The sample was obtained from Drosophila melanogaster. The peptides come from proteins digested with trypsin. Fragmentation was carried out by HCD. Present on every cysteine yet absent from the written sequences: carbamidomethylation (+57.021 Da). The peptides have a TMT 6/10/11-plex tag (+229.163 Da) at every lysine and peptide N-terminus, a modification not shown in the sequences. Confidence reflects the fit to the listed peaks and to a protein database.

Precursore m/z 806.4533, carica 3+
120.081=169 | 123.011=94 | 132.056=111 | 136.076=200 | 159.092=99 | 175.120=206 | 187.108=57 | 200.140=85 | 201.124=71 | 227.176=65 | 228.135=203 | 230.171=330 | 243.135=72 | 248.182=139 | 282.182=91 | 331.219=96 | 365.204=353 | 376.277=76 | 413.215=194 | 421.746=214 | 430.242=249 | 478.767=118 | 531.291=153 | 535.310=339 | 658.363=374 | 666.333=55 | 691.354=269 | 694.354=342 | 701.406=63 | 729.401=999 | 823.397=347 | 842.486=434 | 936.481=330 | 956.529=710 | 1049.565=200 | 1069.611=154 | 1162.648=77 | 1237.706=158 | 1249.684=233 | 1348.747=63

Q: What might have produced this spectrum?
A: TPTEAINLVSLLLEYTPSAR (prob. 0.99)

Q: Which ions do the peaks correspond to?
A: {"175.120": "y1", "430.242": "y4", "531.291": "y5", "694.354": "y6", "823.397": "y7", "936.481": "y8", "1049.565": "y9", "1162.648": "y10", "1249.684": "y11", "1348.747": "y12", "331.219": "b1", "658.363": "b4", "729.401": "b5", "842.486": "b6", "956.529": "b7", "1069.611": "b8", "413.215": "y4-NH3", "1237.706": "b10-H2O", "701.406": "a5", "187.108": "internal VS", "200.140": "internal IN-CO", "201.124": "internal SL", "227.176": "internal LL", "228.135": "internal IN", "243.135": "internal LE", "136.076": "immonium Y", "230.171": "tag ion"}

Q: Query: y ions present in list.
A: y1, y4, y5, y6, y7, y8, y9, y10, y11 and y12.

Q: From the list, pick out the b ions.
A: b1, b4, b5, b6, b7 and b8.